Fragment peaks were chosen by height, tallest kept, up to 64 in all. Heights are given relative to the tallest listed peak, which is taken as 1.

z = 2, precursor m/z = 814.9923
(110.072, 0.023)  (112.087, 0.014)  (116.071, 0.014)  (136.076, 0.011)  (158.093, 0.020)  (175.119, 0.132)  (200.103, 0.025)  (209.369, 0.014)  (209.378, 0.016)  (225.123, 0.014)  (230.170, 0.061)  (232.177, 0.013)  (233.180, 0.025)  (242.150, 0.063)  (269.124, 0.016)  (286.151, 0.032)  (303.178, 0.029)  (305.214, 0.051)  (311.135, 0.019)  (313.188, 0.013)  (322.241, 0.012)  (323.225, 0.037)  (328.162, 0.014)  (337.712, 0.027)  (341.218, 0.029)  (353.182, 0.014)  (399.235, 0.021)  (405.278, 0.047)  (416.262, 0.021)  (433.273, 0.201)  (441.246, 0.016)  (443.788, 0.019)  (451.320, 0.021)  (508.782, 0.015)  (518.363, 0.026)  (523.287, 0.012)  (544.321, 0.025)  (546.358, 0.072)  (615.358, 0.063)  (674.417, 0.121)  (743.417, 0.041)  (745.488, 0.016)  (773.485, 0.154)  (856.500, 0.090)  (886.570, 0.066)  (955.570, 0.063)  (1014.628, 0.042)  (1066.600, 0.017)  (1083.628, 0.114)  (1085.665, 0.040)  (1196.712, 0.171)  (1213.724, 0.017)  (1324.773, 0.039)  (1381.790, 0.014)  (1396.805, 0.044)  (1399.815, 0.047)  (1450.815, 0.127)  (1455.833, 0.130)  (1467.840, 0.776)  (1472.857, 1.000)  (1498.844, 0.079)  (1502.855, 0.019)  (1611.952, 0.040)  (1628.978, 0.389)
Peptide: (+304.21)-QIQVLQAQLQR, probability 0.99
Elemental formula: C65[13C]7H126N20[15N]2O20
Theoretical neutral mass: 1627.9694 Da
Precursor neutral mass: 1627.970 Da
Order taken from the database: none
Assigned peaks:
mz,ion
175.119,y1 +R
303.178,y2 +Q
416.262,y3 +L
544.321,y4 +Q
615.358,y5 +A
743.417,y6 +Q
856.500,y7 +L
955.570,y8 +V
1083.628,y9 +Q
1196.712,y10 +I
433.273,b1 +(+304.21)-Q
546.358,b2 +I
674.417,b3 +Q
773.485,b4 +V
886.570,b5 +L
1014.628,b6 +Q
1085.665,b7 +A
1213.724,b8 +Q
158.093,y1-17
286.151,y2-17
399.235,y3-17
1066.600,y9-17
405.278,a1
518.363,a2
745.488,a4
1628.978,p
313.188,internal LQA
328.162,internal QAQ
341.218,internal IQV
441.246,internal LQAQ
112.087,immonium R-17
305.214,intact tag

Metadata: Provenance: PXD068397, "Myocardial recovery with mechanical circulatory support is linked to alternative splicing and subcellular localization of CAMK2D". The sample was prepared from Homo sapiens. The proteins were cleaved with trypsin. Measured on Q Exactive HF-X. Fragment m/z values are singly charged equivalents where a charge could be assigned, and as recorded otherwise.